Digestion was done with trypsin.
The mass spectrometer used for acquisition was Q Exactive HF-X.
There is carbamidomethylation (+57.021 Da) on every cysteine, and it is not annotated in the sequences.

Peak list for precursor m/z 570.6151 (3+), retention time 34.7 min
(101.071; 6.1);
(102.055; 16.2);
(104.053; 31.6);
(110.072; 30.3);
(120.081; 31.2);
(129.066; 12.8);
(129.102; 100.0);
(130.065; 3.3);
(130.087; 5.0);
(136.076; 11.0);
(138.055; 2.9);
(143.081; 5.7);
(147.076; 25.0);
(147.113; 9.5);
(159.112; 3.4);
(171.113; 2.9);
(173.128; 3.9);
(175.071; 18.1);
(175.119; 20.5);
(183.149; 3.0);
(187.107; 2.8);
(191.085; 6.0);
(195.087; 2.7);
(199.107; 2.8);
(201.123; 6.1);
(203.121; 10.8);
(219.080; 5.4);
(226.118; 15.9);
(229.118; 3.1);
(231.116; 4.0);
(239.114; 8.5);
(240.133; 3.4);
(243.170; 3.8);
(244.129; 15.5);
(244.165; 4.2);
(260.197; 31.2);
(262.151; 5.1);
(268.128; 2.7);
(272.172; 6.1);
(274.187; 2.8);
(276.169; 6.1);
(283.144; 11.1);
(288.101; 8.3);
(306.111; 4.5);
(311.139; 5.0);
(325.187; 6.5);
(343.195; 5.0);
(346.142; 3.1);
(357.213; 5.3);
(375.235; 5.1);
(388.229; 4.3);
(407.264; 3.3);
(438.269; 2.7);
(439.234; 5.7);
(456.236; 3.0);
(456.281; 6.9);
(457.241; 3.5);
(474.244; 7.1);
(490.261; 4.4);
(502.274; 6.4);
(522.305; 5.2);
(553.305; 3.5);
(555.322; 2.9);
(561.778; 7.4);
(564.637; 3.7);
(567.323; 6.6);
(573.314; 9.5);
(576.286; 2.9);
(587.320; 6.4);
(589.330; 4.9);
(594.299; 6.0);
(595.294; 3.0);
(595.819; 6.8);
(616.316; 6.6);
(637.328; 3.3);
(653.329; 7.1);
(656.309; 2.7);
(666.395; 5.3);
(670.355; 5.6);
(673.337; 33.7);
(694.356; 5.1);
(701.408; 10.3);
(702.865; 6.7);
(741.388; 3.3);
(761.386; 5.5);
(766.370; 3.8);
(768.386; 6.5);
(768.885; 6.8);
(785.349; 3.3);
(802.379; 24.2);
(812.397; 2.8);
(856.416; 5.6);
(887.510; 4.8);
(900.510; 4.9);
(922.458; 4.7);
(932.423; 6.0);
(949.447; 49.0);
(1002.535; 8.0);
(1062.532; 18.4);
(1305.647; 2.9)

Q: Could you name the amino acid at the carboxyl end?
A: R, that is, arginine.

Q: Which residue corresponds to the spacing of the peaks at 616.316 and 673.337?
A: The gap equals 57.021 and corresponds to glycine (G), which has a residue mass of 57.021.

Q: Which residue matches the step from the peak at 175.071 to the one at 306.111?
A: The spacing of 131.040 matches methionine (M), whose residue mass is 131.040.

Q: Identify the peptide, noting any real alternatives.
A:
#1 SSMVDKIFEGNNNVR (confidence 0.99)

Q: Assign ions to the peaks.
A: 102.06 = imm. E, 104.05 = imm. M, 120.08 = imm. F, 147.08 = a2, 175.07 = b2, 175.12 = y1, 274.19 = y2, 288.10 = b3-H2O, 306.11 = b3, 343.20 = int(VDK), 346.14 = int(MVD), 357.21 = int(DKI), 388.23 = y3, 456.28 = int(VDKI), 502.27 = y4, 595.82 = y10++, 616.32 = y5, 653.33 = y11++, 656.31 = y6-NH3, 673.34 = y6, 694.36 = y12-NH3++, 702.87 = y12++, 761.39 = b7, 768.39 = y13++, 768.89 = y13++ M+1, 785.35 = y7-NH3, 802.38 = y7, 932.42 = y8-NH3, 949.45 = y8, 1062.53 = y9, 1305.65 = y11
Further peaks fit a co-eluting peptide: SGDGKLTENEKAMGVEDFISR [z=4] - 262.15 = y2, 375.24 = y3, 522.31 = y4, 637.33 = y5, 766.37 = y6, 922.46 = y8